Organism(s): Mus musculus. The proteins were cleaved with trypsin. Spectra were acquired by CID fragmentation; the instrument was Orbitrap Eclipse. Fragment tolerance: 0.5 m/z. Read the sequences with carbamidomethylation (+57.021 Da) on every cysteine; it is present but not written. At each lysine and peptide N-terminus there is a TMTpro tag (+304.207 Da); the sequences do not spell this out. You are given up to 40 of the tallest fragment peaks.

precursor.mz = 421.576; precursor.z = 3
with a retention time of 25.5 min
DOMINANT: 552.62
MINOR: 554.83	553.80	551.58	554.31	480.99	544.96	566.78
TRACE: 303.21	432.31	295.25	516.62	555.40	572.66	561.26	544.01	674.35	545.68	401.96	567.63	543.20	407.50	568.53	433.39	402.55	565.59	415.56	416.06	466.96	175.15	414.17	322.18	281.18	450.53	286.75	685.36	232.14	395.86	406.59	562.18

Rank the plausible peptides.
QRLEEAGR (prob. 98%)

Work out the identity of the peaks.
175.15 y(1); 232.14 y(2); 295.25 b(2)²⁺; 303.21 y(3); 432.31 y(4); 480.99 b(5)²⁺; 516.62 b(6)²⁺; 544.96 b(7)²⁺; 561.26 y(5); 562.18 y(5) isotope; 674.35 y(6)